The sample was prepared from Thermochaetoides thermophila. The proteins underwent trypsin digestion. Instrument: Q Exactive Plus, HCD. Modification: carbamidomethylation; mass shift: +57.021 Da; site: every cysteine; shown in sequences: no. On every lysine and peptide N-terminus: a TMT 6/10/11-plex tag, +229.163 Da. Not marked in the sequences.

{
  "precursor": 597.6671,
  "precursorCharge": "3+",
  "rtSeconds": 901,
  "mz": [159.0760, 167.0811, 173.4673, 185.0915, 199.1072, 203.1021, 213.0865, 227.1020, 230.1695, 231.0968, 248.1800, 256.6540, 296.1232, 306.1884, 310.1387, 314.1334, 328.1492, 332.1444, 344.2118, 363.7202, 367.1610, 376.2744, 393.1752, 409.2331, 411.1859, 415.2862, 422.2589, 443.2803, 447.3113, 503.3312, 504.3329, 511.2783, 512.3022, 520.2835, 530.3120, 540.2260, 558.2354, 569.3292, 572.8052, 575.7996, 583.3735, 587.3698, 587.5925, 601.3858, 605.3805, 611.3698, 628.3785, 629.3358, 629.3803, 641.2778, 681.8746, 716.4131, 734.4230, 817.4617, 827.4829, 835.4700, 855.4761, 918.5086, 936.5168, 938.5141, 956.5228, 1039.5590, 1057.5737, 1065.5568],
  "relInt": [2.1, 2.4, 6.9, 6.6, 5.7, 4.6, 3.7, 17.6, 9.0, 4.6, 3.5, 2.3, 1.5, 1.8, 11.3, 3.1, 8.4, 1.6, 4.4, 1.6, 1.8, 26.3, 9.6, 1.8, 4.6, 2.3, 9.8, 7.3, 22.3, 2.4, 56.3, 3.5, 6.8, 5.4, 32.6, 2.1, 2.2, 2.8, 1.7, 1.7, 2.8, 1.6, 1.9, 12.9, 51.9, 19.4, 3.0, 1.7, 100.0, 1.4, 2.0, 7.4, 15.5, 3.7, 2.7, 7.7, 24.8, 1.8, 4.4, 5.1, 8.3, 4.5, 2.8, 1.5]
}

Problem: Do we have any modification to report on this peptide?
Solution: No.

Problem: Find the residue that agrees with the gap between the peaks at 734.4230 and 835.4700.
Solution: The gap is 101.0470, which matches threonine (T), residue mass 101.0477.

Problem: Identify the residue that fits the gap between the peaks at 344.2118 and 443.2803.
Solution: The gap equals 99.0685 and corresponds to valine (V), which has a residue mass of 99.0684.

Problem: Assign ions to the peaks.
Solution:
* 376.2744 = y1 +K
* 447.3113 = y2 +A
* 504.3329 = y3 +G
* 605.3805 = y4 +T
* 734.4230 = y5 +E
* 835.4700 = y6 +T
* 936.5168 = y7 +T
* 1065.5568 = y8 +E
* 344.2118 = b1 +N
* 443.2803 = b2 +V
* 530.3120 = b3 +S
* 629.3803 = b4 +V
* 855.4761 = b6 +PE
* 956.5228 = b7 +T
* 1057.5737 = b8 +T
* 587.3698 = y4-H2O
* 716.4131 = y5-H2O
* 817.4617 = y6-H2O
* 409.2331 = y6-H2O++
* 918.5086 = y7-H2O
* 572.8052 = y9-H2O++
* 512.3022 = b3-H2O
* 611.3698 = b4-H2O
* 938.5141 = b7-H2O
* 1039.5590 = b8-H2O
* 415.2862 = a2
* 601.3858 = a4
* 827.4829 = a6
* 159.0760 = internal TG
* 185.0915 = internal TT-H2O
* 199.1072 = internal PE-CO
* 203.1021 = internal TT
* 213.0865 = internal ET-H2O
* 227.1020 = internal PE
* 231.0968 = internal ET
* 310.1387 = internal PET-H2O
* 314.1334 = internal ETT-H2O
* 328.1492 = internal PET
* 332.1444 = internal ETT
* 558.2354 = internal PETTE
* 230.1695 = whole tag

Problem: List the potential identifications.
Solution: NVSVPETTETGAK (0.99)

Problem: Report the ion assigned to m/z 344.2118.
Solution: m/z 344.2118 represents b1, namely the first residue (N), charge 1+.